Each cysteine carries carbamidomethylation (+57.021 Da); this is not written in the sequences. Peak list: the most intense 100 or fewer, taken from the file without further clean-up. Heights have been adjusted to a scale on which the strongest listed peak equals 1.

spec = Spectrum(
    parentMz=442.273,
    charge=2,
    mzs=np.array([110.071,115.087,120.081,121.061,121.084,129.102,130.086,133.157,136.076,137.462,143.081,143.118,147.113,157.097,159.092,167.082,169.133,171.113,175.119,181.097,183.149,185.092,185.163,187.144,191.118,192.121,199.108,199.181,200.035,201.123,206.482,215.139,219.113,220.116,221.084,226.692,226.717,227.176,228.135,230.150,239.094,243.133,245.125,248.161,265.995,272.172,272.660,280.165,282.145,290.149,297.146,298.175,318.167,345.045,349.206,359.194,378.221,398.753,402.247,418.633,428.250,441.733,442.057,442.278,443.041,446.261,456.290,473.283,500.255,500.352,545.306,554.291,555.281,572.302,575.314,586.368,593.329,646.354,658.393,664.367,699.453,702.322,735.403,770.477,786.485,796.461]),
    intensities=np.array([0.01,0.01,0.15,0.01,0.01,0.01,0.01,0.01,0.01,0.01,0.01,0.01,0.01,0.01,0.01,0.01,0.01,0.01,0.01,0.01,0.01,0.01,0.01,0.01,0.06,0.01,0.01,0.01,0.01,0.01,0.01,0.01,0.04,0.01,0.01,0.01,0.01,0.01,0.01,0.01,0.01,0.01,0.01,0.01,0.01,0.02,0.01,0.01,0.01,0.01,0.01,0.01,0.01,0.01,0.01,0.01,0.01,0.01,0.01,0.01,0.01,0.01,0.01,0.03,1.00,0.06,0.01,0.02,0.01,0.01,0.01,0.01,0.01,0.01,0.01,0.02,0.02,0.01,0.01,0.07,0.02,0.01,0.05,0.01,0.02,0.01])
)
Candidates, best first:
* PSILAVQR - very high
Mods: none
Formula: C39H70N12O11
Monoisotopic mass: 882.5287 Da
Intensity explained: 7%
Bonds covered: 6 of 7
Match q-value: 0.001
Source protein: Chromodomain-helicase-DNA-binding protein 1 (CHD1, O14646)
Residues: 91-98
Taxon: Homo sapiens
Measured neutral mass: 882.531 Da
Termini: one end was not made by the enzyme
Peak assignments: 157.097 is a2 | 167.082 is b2-H2O | 175.119 is y1 | 185.092 is b2 | 280.165 is b3-H2O | 298.175 is b3 | 402.247 is y3 | 473.283 is y4 | 586.368 is y5 | 699.453 is y6 | 786.485 is y7

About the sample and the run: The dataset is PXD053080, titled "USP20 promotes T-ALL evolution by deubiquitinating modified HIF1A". The specimen is from Homo sapiens. Recorded for this sample: material: cell lysate immunoprecipitate; genotype: USP20-Flag overexpression; treatment: control IgG pull-down. The protease used was trypsin. Spectrometer: Orbitrap Exploris 480. Where isotope peaks gave a fragment's charge, it was converted to its singly charged m/z.